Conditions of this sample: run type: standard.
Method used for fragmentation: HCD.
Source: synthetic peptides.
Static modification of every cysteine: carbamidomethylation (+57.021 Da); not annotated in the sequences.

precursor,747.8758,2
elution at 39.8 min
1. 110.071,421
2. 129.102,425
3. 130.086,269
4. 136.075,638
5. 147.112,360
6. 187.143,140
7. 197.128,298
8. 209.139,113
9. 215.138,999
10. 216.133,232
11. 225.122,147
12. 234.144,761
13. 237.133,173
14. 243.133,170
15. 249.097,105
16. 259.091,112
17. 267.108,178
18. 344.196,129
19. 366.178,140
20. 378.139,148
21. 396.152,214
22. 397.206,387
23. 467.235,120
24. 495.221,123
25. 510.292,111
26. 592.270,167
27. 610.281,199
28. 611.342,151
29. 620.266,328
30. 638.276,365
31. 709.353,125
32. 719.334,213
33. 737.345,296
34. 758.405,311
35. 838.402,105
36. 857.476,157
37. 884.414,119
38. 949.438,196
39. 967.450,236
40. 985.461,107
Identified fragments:
ion	m/z
y(1)	147.112
y(2)	234.144
y(3)	397.206
y(4)	510.292
y(5)	611.342
y(6)	758.405
y(7)	857.476
b(2)	243.133
b(5)	638.276
b(6)	737.345
b(7)	884.414
b(8)	985.461
y(1)-H2O	129.102
y(1)-NH3	130.086
y(2)-H2O	216.133
b(2)-H2O	225.122
b(5)-H2O	620.266
b(6)-H2O	719.334
b(8)-H2O	967.450
a(2)	215.138
a(5)	610.281
a(6)	709.353
internal HV-CO	209.139
internal HV	237.133
internal EH-H2O	249.097
internal EE	259.091
internal EH	267.108
internal EHV	366.178
internal EEH-H2O	378.139
internal EEH	396.152
internal EEHV	495.221
imm. H	110.071
imm. Y	136.075
Top candidate: EIEEHVFTLYSK (confidence 99%)
PTMs: none | Calculated mass: 1493.7402 Da | Share of listed intensity explained: 88% | Order taken from the database: E1-I2, E3-H5